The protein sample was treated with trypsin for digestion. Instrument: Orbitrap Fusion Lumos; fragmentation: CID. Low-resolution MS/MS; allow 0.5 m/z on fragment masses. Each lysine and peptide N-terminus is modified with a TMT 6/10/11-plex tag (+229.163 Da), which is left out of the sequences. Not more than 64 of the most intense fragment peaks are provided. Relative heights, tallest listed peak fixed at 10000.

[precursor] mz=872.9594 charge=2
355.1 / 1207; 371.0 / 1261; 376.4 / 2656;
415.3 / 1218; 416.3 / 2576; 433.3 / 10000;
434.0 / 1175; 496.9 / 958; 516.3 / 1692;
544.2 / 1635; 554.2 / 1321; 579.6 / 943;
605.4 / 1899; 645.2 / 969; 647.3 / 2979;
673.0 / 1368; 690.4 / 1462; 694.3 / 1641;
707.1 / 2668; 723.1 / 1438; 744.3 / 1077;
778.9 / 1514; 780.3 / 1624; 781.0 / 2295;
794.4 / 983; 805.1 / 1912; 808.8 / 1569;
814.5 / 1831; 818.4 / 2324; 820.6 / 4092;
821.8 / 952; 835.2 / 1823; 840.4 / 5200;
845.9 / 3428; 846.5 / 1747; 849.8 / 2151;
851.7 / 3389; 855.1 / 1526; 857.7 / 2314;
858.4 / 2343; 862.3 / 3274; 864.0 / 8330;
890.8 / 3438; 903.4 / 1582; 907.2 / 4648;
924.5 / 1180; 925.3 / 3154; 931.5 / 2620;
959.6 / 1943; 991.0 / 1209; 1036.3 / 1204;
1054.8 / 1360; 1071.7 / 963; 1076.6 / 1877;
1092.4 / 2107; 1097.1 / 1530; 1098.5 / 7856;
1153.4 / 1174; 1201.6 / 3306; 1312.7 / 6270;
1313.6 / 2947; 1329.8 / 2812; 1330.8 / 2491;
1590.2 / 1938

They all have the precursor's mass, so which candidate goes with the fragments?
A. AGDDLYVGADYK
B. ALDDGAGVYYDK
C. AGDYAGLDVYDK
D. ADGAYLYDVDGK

D fits best. The matched b and y ions number 5 for A, 2 for B, 4 for C and 13 for D.

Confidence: 0.99
Fragment annotation:
376.4	y1
433.3	y2
647.3	y4
925.3	y6
1201.6	y8
1329.8	y10
723.1	y11^2
416.3	b2
544.2	b4
820.6	b6
1098.5	b8
1312.7	b10
415.3	y2-H2O
516.3	a4
864.0	precursor-H2O^2
821.8	b6 13C
1313.6	b10 13C
1330.8	y10 13C